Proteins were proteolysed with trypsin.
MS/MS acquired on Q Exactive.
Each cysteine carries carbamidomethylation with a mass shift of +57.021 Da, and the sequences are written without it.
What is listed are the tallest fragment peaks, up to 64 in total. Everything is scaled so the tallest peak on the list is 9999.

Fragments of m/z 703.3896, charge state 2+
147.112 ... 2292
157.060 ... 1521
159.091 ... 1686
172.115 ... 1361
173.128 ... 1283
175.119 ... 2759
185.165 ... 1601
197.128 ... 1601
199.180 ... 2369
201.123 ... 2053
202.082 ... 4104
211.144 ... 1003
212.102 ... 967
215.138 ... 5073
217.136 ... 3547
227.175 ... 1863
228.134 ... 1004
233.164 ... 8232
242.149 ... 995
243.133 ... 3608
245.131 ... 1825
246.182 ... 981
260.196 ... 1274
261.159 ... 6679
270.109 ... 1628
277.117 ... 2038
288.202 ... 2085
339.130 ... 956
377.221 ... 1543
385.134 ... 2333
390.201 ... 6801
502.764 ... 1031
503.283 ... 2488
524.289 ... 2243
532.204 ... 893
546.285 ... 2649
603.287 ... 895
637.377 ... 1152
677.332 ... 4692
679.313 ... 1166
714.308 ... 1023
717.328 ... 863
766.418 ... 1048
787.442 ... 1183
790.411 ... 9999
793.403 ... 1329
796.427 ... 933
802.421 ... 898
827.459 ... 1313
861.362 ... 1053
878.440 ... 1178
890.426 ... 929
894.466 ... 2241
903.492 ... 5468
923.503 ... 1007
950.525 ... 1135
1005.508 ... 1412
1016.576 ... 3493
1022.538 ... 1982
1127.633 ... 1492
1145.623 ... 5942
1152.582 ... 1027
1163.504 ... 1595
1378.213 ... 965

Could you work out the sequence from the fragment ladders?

The neutral mass is 1404.765 Da for the 2+ precursor at m/z 703.3896.

y series, C-terminal end first, starting from the mass of water plus a proton (19.018):
y1 175.119: +156.101 = R
y2 288.202: +113.083 = L/I
y4 546.285: +258.083 = maybe E + E
y5 677.332: +131.047 = M
y6 790.411: +113.079 = L/I
y7 903.492: +113.081 = L/I
y8 1016.576: +113.084 = L/I
y9 1145.623: +129.047 = E
MH+ minus the last y ion: 260.15 = a gap that could be F + L/I

b series, N-terminal residue first, counted from a proton (1.007):
b2 261.159: +260.152 = a gap that could be F + L/I
b3 390.201: +129.042 = E
b4 503.283: +113.082 = L/I

So far the sequence reads (260.152 Da)ELLLM(258.083 Da)LR, with masses in place of the unread parts. L stands for leucine or isoleucine, which have the same mass.

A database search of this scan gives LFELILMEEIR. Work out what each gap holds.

260.152: LF, 260.152 by calculation
258.083: EE, 258.085 by calculation
Total: 1404.769 Da calculated, 1404.765 Da from the precursor.

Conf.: near certain
Identified fragments:
y1	175.119
int(LI-CO)	199.180
int(EL-CO)	215.138
int(LM-CO)	217.136
int(LI)	227.175
a2	233.164
int(EL)	243.133
int(LM)	245.131
b2	261.159
int(FE)	277.117
y2	288.202
b3	390.201
b4	503.283
y4	546.285
y5	677.332
y6	790.411
y7	903.492
y8	1016.576
y9	1145.623